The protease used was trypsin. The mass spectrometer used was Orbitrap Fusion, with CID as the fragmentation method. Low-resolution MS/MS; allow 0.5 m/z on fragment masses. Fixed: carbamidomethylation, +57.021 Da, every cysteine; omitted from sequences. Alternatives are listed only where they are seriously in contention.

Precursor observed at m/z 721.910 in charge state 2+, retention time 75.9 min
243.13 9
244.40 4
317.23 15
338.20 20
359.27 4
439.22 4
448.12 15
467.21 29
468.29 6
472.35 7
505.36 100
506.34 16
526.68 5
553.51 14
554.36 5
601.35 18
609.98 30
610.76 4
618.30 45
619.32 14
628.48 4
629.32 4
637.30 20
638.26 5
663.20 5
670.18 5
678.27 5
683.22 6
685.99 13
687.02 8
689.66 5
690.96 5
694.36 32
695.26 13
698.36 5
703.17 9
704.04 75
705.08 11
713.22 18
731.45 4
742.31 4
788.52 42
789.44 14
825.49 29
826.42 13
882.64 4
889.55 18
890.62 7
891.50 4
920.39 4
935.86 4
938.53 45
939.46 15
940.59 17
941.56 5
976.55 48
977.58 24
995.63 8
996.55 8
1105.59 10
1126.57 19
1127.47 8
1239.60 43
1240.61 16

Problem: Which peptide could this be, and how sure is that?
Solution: [Gln->pyro-Glu]-QILESTGLLGMIGK
Probability: 0.99
Alternatives: n/a

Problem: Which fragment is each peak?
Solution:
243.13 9 ?
244.40 4 ?
317.23 15 y3
338.20 20 b3
359.27 4 ?
439.22 4 a4
448.12 15 y4
467.21 29 b4
468.29 6 b4 13C
472.35 7 ?
505.36 100 y5
506.34 16 y5 13C
526.68 5 ?
553.51 14 y11^2+
554.36 5 ?
601.35 18 y6-NH3
609.98 30 y12^2+
610.76 4 ?
618.30 45 y6
619.32 14 y6 13C
628.48 4 ?
629.32 4 ?
637.30 20 b6-H2O
638.26 5 ?
663.20 5 ?
670.18 5 ?
678.27 5 ?
683.22 6 ?
685.99 13 ?
687.02 8 ?
689.66 5 ?
690.96 5 ?
694.36 32 b7-H2O
695.26 13 b7-H2O 13C
698.36 5 ?
703.17 9 ?
704.04 75 ?
705.08 11 ?
713.22 18 parent-H2O^2+
731.45 4 y7
742.31 4 ?
788.52 42 y8
789.44 14 y8 13C
825.49 29 b8
826.42 13 b8 13C
882.64 4 ?
889.55 18 y9
890.62 7 y9 13C
891.50 4 ?
920.39 4 ?
935.86 4 ?
938.53 45 b9
939.46 15 b9 13C
940.59 17 ?
941.56 5 ?
976.55 48 y10
977.58 24 y10 13C
995.63 8 b10
996.55 8 ?
1105.59 10 y11
1126.57 19 b11
1127.47 8 b11 13C
1239.60 43 b12
1240.61 16 b12 13C

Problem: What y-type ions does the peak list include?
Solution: y3, y4, y5, y6, y7, y8, y9, y10, y11 and y12.

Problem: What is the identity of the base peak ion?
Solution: m/z 505.36 is y5: the last 5 residues (GMIGK), charge 1+.

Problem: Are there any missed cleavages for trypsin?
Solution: Missed sites: 0.

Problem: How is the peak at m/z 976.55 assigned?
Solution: The ion at m/z 976.55 is y10, corresponding to the last 10 residues (STGLLGMIGK), charge 1+.